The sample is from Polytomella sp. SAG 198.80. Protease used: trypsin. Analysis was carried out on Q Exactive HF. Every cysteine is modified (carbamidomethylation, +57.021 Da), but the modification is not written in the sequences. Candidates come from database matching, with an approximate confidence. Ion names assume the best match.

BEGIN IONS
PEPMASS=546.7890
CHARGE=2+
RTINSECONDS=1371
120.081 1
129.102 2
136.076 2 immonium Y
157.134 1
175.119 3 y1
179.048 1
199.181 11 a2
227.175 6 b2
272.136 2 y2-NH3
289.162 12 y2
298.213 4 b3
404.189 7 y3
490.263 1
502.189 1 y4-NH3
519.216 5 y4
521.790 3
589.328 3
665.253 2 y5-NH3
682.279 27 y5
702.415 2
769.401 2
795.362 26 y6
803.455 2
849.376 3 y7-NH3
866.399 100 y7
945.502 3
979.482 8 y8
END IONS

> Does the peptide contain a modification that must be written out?
No.

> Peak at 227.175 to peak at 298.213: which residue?
The spacing comes out at 71.038. That corresponds to alanine (A), residue mass 71.037.

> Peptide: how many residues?
Peptide length = 9 residues.

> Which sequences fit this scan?
LIALYDDNR - 0.99

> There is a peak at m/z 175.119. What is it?
What appears at m/z 175.119 is y1, namely the last residue (R), charge 1+.

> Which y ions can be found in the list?
y1, y2, y3, y4, y5, y6, y7 and y8.